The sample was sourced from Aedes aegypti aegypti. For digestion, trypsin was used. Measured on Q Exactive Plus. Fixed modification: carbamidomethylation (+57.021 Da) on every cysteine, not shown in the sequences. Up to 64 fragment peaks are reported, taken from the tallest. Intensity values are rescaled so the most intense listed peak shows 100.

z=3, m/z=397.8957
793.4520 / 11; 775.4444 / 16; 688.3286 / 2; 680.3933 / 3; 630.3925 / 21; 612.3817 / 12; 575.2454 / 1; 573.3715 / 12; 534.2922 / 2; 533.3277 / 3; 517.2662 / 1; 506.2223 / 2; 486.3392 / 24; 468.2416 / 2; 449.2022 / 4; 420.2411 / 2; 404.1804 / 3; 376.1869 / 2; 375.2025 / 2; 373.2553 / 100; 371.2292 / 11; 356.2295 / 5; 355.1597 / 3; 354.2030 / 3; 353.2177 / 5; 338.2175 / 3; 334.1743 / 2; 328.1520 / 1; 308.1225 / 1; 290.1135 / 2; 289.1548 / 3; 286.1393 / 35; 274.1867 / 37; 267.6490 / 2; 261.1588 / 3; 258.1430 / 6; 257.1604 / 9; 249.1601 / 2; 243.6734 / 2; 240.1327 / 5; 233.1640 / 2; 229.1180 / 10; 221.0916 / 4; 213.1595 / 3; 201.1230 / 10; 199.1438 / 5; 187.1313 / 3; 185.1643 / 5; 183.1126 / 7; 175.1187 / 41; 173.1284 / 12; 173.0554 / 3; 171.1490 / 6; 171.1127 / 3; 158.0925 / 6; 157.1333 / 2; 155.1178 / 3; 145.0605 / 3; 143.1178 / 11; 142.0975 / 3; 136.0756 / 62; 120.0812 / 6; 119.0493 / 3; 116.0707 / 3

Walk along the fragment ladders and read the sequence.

Precursor at m/z 397.8957 and 3+, hence neutral mass 1190.665 Da.

In the y series, reading runs from the C-terminus and begins at water plus a proton (19.018):
y1 175.1187: +156.1009 = R
y2 274.1867: +99.0680 = V
y3 373.2553: +99.0686 = V
y4 486.3392: +113.0839 = L/I
y5 573.3715: +87.0323 = S
y6 630.3925: +57.0210 = G
y7 793.4520: +163.0595 = Y
The whole peptide (MH+) lies 398.22 above the last y ion, matching unidentified residues

For the b series, read from the N-terminus and start from a proton (1.007):
b2 229.1180: +228.1107 = maybe D + L/I, or E + V, or M + P; order not shown
b3 286.1393: +57.0213 = G

Given the precursor mass, the b ion at 286.1393 and the y ion at 793.4520 break bonds that are 113.09 apart: L/I

From these steps alone: [gap 228.1107]GLYGSLVVR. Mass does not tell L from I, so L stands for either.

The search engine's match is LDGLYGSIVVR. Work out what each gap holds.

- LD: calculated 228.111, observed 228.1107
Peptide mass: 1190.666 Da (calculated).

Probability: 99%
Interpreted peaks:
| m/z | ion |
|---|---|
| 175.1187 | y1 |
| 274.1867 | y2 |
| 373.2553 | y3 |
| 187.1313 | y3(2+) |
| 486.3392 | y4 |
| 243.6734 | y4(2+) |
| 573.3715 | y5 |
| 630.3925 | y6 |
| 793.4520 | y7 |
| 229.1180 | b2 |
| 286.1393 | b3 |
| 158.0925 | y1-NH3 |
| 257.1604 | y2-NH3 |
| 356.2295 | y3-NH3 |
| 612.3817 | y6-H2O |
| 775.4444 | y7-H2O |
| 688.3286 | b7-H2O |
| 201.1230 | a2 |
| 258.1430 | a3 |
| 143.1178 | GL-CO internal |
| 145.0605 | GS internal |
| 171.1127 | GL internal |
| 171.1490 | VV-CO internal |
| 173.0554 | DG internal |
| 185.1643 | IV-CO internal |
| 199.1438 | VV internal |
| 213.1595 | IV internal |
| 221.0916 | YG internal |
| 290.1135 | YGS-H2O internal |
| 308.1225 | YGS internal |
| 334.1743 | GLY internal |
| 449.2022 | DGLY internal |
| 136.0756 | immonium Y |